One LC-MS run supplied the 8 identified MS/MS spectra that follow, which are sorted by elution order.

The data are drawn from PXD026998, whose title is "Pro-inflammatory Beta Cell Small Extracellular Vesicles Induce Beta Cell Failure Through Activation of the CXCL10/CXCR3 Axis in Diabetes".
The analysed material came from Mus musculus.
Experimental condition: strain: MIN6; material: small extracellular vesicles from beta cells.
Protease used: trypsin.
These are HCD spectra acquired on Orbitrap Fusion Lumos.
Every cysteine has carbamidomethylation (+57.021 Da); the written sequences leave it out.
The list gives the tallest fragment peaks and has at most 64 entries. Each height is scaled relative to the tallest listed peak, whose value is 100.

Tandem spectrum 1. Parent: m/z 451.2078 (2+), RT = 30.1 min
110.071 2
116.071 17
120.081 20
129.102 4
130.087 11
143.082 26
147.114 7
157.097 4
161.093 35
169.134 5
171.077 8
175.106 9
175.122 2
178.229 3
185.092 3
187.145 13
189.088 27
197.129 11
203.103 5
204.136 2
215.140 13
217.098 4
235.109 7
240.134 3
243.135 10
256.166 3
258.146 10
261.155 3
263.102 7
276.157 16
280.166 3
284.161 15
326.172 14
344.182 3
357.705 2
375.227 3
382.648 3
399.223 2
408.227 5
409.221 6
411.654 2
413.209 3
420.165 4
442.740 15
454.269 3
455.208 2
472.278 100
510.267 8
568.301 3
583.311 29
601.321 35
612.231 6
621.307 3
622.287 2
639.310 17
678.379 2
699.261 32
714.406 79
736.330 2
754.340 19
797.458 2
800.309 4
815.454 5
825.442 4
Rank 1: FDETYAR
Posterior probability: 0.90
Chemical formula: C40H56N10O14; Order taken from the database: Y5-A6
Assignments:
110.071 2 ?
116.071 17 ?
120.081 20 imm F
129.102 4 ?
130.087 11 ?
143.082 26 ?
147.114 7 ?
157.097 4 ?
161.093 35 ?
169.134 5 ?
171.077 8 ?
175.106 9 ?
175.122 2 y(1)
178.229 3 ?
185.092 3 ?
187.145 13 ?
189.088 27 ?
197.129 11 ?
203.103 5 ?
204.136 2 ?
215.140 13 ?
217.098 4 ?
235.109 7 a(2)
240.134 3 ?
243.135 10 ?
256.166 3 ?
258.146 10 ?
261.155 3 ?
263.102 7 b(2)
276.157 16 ?
280.166 3 ?
284.161 15 ?
326.172 14 ?
344.182 3 ?
357.705 2 ?
375.227 3 ?
382.648 3 ?
399.223 2 ?
408.227 5 ?
409.221 6 y(3)
411.654 2 ?
413.209 3 ?
420.165 4 ?
442.740 15 ?
454.269 3 ?
455.208 2 ?
472.278 100 ?
510.267 8 y(4)
568.301 3 ?
583.311 29 ?
601.321 35 ?
612.231 6 ?
621.307 3 y(5)-H2O
622.287 2 y(5)-NH3
639.310 17 y(5)
678.379 2 ?
699.261 32 ?
714.406 79 ?
736.330 2 y(6)-H2O
754.340 19 y(6)
797.458 2 ?
800.309 4 ?
815.454 5 ?
825.442 4 ?

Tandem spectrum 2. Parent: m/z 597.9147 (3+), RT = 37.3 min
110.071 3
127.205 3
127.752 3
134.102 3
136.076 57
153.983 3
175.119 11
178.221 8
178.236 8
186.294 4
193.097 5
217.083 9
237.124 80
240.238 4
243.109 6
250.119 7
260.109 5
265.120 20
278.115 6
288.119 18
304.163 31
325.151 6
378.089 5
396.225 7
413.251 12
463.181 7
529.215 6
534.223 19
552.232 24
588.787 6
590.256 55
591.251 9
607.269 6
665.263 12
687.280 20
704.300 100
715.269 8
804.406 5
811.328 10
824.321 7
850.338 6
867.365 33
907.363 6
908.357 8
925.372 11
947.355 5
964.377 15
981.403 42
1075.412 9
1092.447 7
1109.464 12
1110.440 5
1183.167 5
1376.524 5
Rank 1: TYTDAMQNYNGNDER
Posterior probability: 0.99
Chemical formula: C72H106N22O30S; Order taken from the database: T1-Y2, T3-A5, G11-D13
Assignments:
110.071 3 ?
127.205 3 ?
127.752 3 ?
134.102 3 ?
136.076 57 imm Y
153.983 3 ?
175.119 11 y(1)
178.221 8 ?
178.236 8 ?
186.294 4 ?
193.097 5 ?
217.083 9 internal TD
237.124 80 a(2)
240.238 4 ?
243.109 6 internal QN
250.119 7 internal NY-CO
260.109 5 internal MQ
265.120 20 b(2)
278.115 6 internal NY
288.119 18 internal TDA
304.163 31 y(2)
325.151 6 ?
378.089 5 ?
396.225 7 ?
413.251 12 ?
463.181 7 b(4)-H2O
529.215 6 ?
534.223 19 b(5)-H2O
552.232 24 b(5)
588.787 6 ?
590.256 55 y(5)
591.251 9 ?
607.269 6 ?
665.263 12 b(6)-H2O
687.280 20 y(6)-NH3
704.300 100 y(6)
715.269 8 ?
804.406 5 ?
811.328 10 b(7)
824.321 7 ?
850.338 6 y(7)-NH3
867.365 33 y(7)
907.363 6 b(8)-H2O
908.357 8 b(8)-NH3
925.372 11 b(8)
947.355 5 ?
964.377 15 y(8)-NH3
981.403 42 y(8)
1075.412 9 ?
1092.447 7 y(9)-NH3
1109.464 12 y(9)
1110.440 5 ?
1183.167 5 ?
1376.524 5 ?

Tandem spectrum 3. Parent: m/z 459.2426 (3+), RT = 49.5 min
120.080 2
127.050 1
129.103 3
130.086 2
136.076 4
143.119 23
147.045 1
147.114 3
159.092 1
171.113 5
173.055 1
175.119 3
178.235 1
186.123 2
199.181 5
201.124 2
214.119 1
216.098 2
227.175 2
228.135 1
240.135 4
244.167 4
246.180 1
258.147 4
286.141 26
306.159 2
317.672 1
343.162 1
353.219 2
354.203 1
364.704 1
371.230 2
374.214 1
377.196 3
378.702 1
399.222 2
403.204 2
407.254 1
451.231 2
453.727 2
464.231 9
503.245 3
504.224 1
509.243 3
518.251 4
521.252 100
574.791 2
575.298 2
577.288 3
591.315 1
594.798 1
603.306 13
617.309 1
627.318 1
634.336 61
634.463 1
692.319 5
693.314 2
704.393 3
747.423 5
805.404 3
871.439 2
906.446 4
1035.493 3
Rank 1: GLGLETLDNCRK
Posterior probability: 0.90
Chemical formula: C56H98N18O20S; Order taken from the database: G1-L2, N9-R11
Assignments:
120.080 2 ?
127.050 1 ?
129.103 3 y(1)-H2O
130.086 2 y(1)-NH3
136.076 4 ?
143.119 23 a(2)
147.045 1 ?
147.114 3 y(1)
159.092 1 ?
171.113 5 b(2)
173.055 1 ?
175.119 3 ?
178.235 1 ?
186.123 2 ?
199.181 5 ?
201.124 2 ?
214.119 1 ?
216.098 2 ?
227.175 2 ?
228.135 1 b(3)
240.135 4 ?
244.167 4 ?
246.180 1 ?
258.147 4 ?
286.141 26 ?
306.159 2 ?
317.672 1 ?
343.162 1 internal LDN
353.219 2 ?
354.203 1 ?
364.704 1 ?
371.230 2 ?
374.214 1 ?
377.196 3 ?
378.702 1 ?
399.222 2 ?
403.204 2 y(6) 2+
407.254 1 ?
451.231 2 ?
453.727 2 y(7) 2+
464.231 9 ?
503.245 3 ?
504.224 1 ?
509.243 3 y(8)-H2O 2+
518.251 4 y(8) 2+
521.252 100 ?
574.791 2 y(9) 2+
575.298 2 ?
577.288 3 y(4)
591.315 1 ?
594.798 1 y(10)-NH3 2+
603.306 13 y(10) 2+
617.309 1 ?
627.318 1 ?
634.336 61 ?
634.463 1 ?
692.319 5 y(5)
693.314 2 ?
704.393 3 ?
747.423 5 ?
805.404 3 y(6)
871.439 2 ?
906.446 4 y(7)
1035.493 3 y(8)

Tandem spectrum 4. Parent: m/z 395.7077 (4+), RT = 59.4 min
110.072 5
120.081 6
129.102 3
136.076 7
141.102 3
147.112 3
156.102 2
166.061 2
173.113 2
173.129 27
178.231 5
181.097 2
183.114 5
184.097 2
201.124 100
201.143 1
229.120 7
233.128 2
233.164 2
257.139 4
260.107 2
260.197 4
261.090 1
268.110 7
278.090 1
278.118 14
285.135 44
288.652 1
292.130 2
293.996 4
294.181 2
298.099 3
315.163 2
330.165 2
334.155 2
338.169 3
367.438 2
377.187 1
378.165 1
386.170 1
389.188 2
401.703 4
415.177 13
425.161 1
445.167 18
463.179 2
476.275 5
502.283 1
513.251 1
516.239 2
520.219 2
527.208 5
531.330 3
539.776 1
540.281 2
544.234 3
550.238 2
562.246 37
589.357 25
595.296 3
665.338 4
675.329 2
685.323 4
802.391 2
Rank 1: LPYQYLHYAHFK
Posterior probability: 0.90
Chemical formula: C79H106N18O17; Order taken from the database: P2-Y5, H7-Y8, A9-H10
Assignments:
110.072 5 imm H
120.081 6 imm F
129.102 3 y(1)-H2O
136.076 7 imm Y
141.102 3 ?
147.112 3 y(1)
156.102 2 ?
166.061 2 ?
173.113 2 ?
173.129 27 ?
178.231 5 ?
181.097 2 ?
183.114 5 ?
184.097 2 ?
201.124 100 ?
201.143 1 ?
229.120 7 ?
233.128 2 ?
233.164 2 ?
257.139 4 ?
260.107 2 ?
260.197 4 ?
261.090 1 ?
268.110 7 ?
278.090 1 ?
278.118 14 ?
285.135 44 ?
288.652 1 ?
292.130 2 ?
293.996 4 ?
294.181 2 y(2)
298.099 3 ?
315.163 2 ?
330.165 2 ?
334.155 2 ?
338.169 3 ?
367.438 2 y(11) 4+
377.187 1 ?
378.165 1 ?
386.170 1 ?
389.188 2 ?
401.703 4 y(6) 2+
415.177 13 ?
425.161 1 ?
445.167 18 ?
463.179 2 ?
476.275 5 ?
502.283 1 y(4)
513.251 1 ?
516.239 2 ?
520.219 2 ?
527.208 5 ?
531.330 3 ?
539.776 1 b(8) 2+
540.281 2 b(8) 2+ isotope
544.234 3 ?
550.238 2 ?
562.246 37 ?
589.357 25 ?
595.296 3 y(9)-NH3 2+
665.338 4 b(5)
675.329 2 ?
685.323 4 ?
802.391 2 y(6)

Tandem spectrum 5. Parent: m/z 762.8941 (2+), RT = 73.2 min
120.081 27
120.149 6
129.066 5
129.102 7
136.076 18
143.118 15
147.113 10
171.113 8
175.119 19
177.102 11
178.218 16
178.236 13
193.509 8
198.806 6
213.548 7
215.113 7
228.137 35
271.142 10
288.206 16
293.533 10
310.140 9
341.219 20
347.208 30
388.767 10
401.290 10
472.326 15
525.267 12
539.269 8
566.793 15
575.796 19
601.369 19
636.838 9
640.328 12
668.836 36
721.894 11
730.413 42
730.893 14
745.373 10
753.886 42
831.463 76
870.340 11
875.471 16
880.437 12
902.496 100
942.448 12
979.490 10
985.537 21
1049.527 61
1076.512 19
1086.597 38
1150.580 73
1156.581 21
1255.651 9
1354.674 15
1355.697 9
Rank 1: GLGFTM[+15.9949]ATEEAIIR
Posterior probability: 0.99
Chemical formula: C66H109N17O22S; Order taken from the database: G1-L2
Assignments:
120.081 27 imm F
120.149 6 ?
129.066 5 ?
129.102 7 ?
136.076 18 ?
143.118 15 a(2)
147.113 10 ?
171.113 8 b(2)
175.119 19 y(1)
177.102 11 ?
178.218 16 ?
178.236 13 ?
193.509 8 ?
198.806 6 ?
213.548 7 ?
215.113 7 ?
228.137 35 b(3)
271.142 10 ?
288.206 16 y(2)
293.533 10 ?
310.140 9 ?
341.219 20 ?
347.208 30 ?
388.767 10 ?
401.290 10 y(3)
472.326 15 y(4)
525.267 12 y(9) 2+
539.269 8 ?
566.793 15 y(10)-H2O 2+
575.796 19 y(10) 2+
601.369 19 y(5)
636.838 9 ?
640.328 12 y(11)-H2O 2+
668.836 36 y(12)-H2O 2+
721.894 11 ?
730.413 42 y(6)
730.893 14 prec-CH4SO 2+
745.373 10 ?
753.886 42 prec-H2O 2+
831.463 76 y(7)
870.340 11 ?
875.471 16 ?
880.437 12 ?
902.496 100 y(8)
942.448 12 ?
979.490 10 ?
985.537 21 y(9)-CH4SO
1049.527 61 y(9)
1076.512 19 ?
1086.597 38 ?
1150.580 73 y(10)
1156.581 21 ?
1255.651 9 ?
1354.674 15 y(12)
1355.697 9 ?

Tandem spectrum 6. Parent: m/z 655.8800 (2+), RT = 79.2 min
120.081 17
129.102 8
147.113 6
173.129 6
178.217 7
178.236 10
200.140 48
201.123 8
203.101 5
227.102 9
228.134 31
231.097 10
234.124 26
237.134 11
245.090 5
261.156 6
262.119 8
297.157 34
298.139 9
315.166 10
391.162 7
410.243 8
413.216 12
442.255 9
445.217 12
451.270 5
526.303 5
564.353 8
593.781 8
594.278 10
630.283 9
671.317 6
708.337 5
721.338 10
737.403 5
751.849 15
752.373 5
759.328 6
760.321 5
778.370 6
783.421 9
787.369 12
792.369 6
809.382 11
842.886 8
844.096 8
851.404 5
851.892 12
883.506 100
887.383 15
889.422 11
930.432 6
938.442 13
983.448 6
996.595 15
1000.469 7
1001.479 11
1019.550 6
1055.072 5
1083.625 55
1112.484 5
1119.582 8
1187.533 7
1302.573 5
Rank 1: NLSLPFILHEK
Posterior probability: 0.99
Chemical formula: C62H99N15O16; Order taken from the database: N1-L2, P5-I7, H9-E10
Assignments:
120.081 17 imm F
129.102 8 y(1)-H2O
147.113 6 y(1)
173.129 6 internal LS-CO
178.217 7 ?
178.236 10 ?
200.140 48 a(2)
201.123 8 internal LS
203.101 5 ?
227.102 9 ?
228.134 31 b(2)
231.097 10 ?
234.124 26 ?
237.134 11 ?
245.090 5 ?
261.156 6 ?
262.119 8 ?
297.157 34 b(3)-H2O
298.139 9 b(3)-NH3
315.166 10 b(3)
391.162 7 ?
410.243 8 b(4)-H2O
413.216 12 y(3)
442.255 9 y(7) 2+
445.217 12 ?
451.270 5 ?
526.303 5 y(4)
564.353 8 ?
593.781 8 ?
594.278 10 ?
630.283 9 ?
671.317 6 ?
708.337 5 ?
721.338 10 ?
737.403 5 internal PFILHE
751.849 15 ?
752.373 5 ?
759.328 6 ?
760.321 5 ?
778.370 6 ?
783.421 9 ?
787.369 12 ?
792.369 6 ?
809.382 11 ?
842.886 8 ?
844.096 8 ?
851.404 5 ?
851.892 12 ?
883.506 100 y(7)
887.383 15 ?
889.422 11 ?
930.432 6 ?
938.442 13 ?
983.448 6 ?
996.595 15 y(8)
1000.469 7 ?
1001.479 11 ?
1019.550 6 ?
1055.072 5 ?
1083.625 55 y(9)
1112.484 5 ?
1119.582 8 ?
1187.533 7 ?
1302.573 5 ?
Looks chimeric with: NFEASLDWLQEHACSR, charge 3, m/z 654.97; its peaks: b(2) at 262.12, b(3) at 391.16, y(5) at 630.28, y(7) at 887.38, y(8) at 1000.47

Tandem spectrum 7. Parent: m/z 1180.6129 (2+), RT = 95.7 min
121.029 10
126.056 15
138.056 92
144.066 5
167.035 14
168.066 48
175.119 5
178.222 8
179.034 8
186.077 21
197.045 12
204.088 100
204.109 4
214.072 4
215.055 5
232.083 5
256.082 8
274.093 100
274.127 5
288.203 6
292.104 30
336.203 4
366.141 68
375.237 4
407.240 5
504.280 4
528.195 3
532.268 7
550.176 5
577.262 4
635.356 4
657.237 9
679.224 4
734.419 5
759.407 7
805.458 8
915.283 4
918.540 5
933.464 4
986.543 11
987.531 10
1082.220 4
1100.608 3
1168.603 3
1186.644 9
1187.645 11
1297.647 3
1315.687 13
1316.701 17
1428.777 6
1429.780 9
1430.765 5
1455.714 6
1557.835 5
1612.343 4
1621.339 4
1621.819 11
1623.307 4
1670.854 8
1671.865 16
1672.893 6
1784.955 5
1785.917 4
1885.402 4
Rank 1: FDNSLINQIESLNIQVEDIR
Posterior probability: 0.90
Chemical formula: C102H166N28O36; Order taken from the database: F1-L5, N7-Q8, S11-L12, N13-I14, Q15-V16, E17-D18
Assignments:
121.029 10 ?
126.056 15 ?
138.056 92 ?
144.066 5 ?
167.035 14 ?
168.066 48 ?
175.119 5 y(1)
178.222 8 ?
179.034 8 ?
186.077 21 ?
197.045 12 ?
204.088 100 ?
204.109 4 ?
214.072 4 ?
215.055 5 ?
232.083 5 ?
256.082 8 ?
274.093 100 ?
274.127 5 ?
288.203 6 y(2)
292.104 30 ?
336.203 4 ?
366.141 68 ?
375.237 4 ?
407.240 5 ?
504.280 4 ?
528.195 3 ?
532.268 7 y(4)
550.176 5 ?
577.262 4 b(5)
635.356 4 ?
657.237 9 ?
679.224 4 ?
734.419 5 ?
759.407 7 y(6)
805.458 8 ?
915.283 4 ?
918.540 5 ?
933.464 4 ?
986.543 11 y(8)
987.531 10 ?
1082.220 4 ?
1100.608 3 ?
1168.603 3 ?
1186.644 9 y(10)
1187.645 11 y(10) isotope
1297.647 3 ?
1315.687 13 y(11)
1316.701 17 y(11) isotope
1428.777 6 y(12)
1429.780 9 y(12) isotope
1430.765 5 ?
1455.714 6 ?
1557.835 5 ?
1612.343 4 ?
1621.339 4 ?
1621.819 11 ?
1623.307 4 ?
1670.854 8 y(14)
1671.865 16 y(14) isotope
1672.893 6 ?
1784.955 5 ?
1785.917 4 ?
1885.402 4 ?

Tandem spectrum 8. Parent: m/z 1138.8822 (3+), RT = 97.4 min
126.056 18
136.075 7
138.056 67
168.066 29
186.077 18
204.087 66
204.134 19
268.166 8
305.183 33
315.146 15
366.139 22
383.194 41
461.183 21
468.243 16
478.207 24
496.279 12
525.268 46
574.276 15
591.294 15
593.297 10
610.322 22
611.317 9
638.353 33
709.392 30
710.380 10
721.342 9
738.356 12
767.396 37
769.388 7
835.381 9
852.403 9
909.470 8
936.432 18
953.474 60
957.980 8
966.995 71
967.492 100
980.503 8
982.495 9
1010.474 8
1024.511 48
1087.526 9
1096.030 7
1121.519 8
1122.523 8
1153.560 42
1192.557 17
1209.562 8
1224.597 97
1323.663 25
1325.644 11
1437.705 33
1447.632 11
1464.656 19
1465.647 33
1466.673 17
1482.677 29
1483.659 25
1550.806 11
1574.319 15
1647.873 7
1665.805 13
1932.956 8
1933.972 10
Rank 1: QWYLFNTGQADGTPGLDLNVAEAWELGYTGK
Posterior probability: 0.99
Chemical formula: C156H224N38O49; Order taken from the database: Q1-W2, T7-G8, Q9-A10, D11-T13, P14-L16, G30-K31
Assignments:
126.056 18 ?
136.075 7 imm Y
138.056 67 ?
168.066 29 ?
186.077 18 ?
204.087 66 ?
204.134 19 y(2)
268.166 8 internal PGL
305.183 33 y(3)
315.146 15 b(2)
366.139 22 ?
383.194 41 internal PGLD
461.183 21 b(3)-NH3
468.243 16 y(4)
478.207 24 b(3)
496.279 12 internal PGLDL
525.268 46 y(5)
574.276 15 b(4)-NH3
591.294 15 b(4)
593.297 10 ?
610.322 22 internal PGLDLN
611.317 9 ?
638.353 33 y(6)
709.392 30 ?
710.380 10 ?
721.342 9 b(5)-NH3
738.356 12 b(5)
767.396 37 y(7)
769.388 7 ?
835.381 9 b(6)-NH3
852.403 9 b(6)
909.470 8 y(17)-H2O 2+
936.432 18 b(7)-NH3
953.474 60 y(8)
957.980 8 y(18)-H2O 2+
966.995 71 y(18) 2+
967.492 100 y(18) 2+ isotope
980.503 8 ?
982.495 9 ?
1010.474 8 b(8)
1024.511 48 y(9)
1087.526 9 ?
1096.030 7 ?
1121.519 8 b(9)-NH3
1122.523 8 b(9)-NH3 isotope
1153.560 42 y(10)
1192.557 17 b(10)-NH3
1209.562 8 b(10)
1224.597 97 y(11)
1323.663 25 y(12)
1325.644 11 ?
1437.705 33 y(13)
1447.632 11 ?
1464.656 19 b(13)-H2O
1465.647 33 b(13)-NH3
1466.673 17 ?
1482.677 29 b(13)
1483.659 25 ?
1550.806 11 y(14)
1574.319 15 ?
1647.873 7 ?
1665.805 13 y(15)
1932.956 8 y(18)
1933.972 10 y(18) isotope